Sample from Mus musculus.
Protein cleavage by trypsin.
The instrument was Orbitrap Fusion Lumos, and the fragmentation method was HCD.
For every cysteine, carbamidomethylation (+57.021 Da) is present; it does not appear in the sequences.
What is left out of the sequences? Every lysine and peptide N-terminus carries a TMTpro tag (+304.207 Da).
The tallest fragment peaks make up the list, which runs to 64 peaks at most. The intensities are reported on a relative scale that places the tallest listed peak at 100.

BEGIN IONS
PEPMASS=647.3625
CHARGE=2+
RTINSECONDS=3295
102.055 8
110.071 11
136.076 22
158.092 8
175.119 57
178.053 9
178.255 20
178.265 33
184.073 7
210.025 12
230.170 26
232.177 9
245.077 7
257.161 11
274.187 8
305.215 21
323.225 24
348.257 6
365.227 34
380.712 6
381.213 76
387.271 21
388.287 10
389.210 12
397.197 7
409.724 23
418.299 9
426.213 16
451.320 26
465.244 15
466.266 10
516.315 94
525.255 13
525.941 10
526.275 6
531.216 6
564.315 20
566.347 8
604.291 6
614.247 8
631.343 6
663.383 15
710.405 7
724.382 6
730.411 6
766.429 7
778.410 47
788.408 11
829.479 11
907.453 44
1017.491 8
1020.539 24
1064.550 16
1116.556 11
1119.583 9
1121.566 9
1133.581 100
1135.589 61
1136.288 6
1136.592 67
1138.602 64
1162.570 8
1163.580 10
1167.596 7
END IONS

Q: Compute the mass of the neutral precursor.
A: A neutral mass of 1292.710 Da follows from (m/z − 1.00728) × 2.

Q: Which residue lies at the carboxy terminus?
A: R, arginine.

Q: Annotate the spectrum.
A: y1 +R 175.119, y2 +V 274.187, y3 +L 387.271, y4 +E 516.315, y5 +D 631.343, y6 +V 730.411, y7 +V 829.479, b1 +C 465.244, b2 +V 564.315, b3 +V 663.383, b4 +D 778.410, b5 +E 907.453, b6 +L 1020.539, y1-NH3 158.092, y2-NH3 257.161, imm(E) 102.055, whole tag 305.215

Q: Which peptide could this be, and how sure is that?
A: CVVDELVR (99%)